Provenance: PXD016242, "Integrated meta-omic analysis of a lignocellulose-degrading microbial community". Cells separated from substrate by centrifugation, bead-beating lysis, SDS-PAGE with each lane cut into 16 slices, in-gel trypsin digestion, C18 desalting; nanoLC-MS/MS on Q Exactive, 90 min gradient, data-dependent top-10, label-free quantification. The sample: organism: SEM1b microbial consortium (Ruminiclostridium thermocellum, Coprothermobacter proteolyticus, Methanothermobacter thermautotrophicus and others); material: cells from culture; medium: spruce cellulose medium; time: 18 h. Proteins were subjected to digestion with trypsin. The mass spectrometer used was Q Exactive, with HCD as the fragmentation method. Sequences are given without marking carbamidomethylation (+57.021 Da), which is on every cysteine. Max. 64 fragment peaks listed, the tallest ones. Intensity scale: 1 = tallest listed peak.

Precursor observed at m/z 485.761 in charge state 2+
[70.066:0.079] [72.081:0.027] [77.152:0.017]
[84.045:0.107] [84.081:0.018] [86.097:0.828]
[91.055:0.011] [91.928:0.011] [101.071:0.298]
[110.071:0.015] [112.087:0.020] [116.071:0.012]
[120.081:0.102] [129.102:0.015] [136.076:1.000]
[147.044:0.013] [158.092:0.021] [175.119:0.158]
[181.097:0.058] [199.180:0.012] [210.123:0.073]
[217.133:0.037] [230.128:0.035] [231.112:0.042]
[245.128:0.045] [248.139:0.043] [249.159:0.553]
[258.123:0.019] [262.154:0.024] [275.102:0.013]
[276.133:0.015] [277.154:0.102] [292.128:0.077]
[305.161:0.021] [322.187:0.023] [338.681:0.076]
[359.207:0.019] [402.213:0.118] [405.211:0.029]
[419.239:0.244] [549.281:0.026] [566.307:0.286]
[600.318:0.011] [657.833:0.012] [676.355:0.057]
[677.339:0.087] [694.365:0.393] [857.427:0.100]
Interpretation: LYQFPFR 0.99
Modified residues: none | Chemical formula: C49H67N11O10 | Monoisotopic mass: 969.5072 Da | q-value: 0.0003 | Protein match: DNA-directed RNA polymerase subunit alpha (COPRO5265_0985, B5Y960)
Interpreted peaks:
175.119	y1
322.187	y2
419.239	y3
566.307	y4
694.365	y5
857.427	y6
277.154	b2
405.211	b3
158.092	y1-NH3
305.161	y2-NH3
402.213	y3-NH3
549.281	y4-NH3
677.339	y5-NH3
249.159	a2
217.133	int FP-CO
245.128	int FP
248.139	int QF-CO
276.133	int QF
292.128	int YQ
70.066	imm(P)
84.045	imm(Q-NH3)
86.097	imm(L/I)
101.071	imm(Q)
112.087	imm(R-NH3)
120.081	imm(F)
136.076	imm(Y)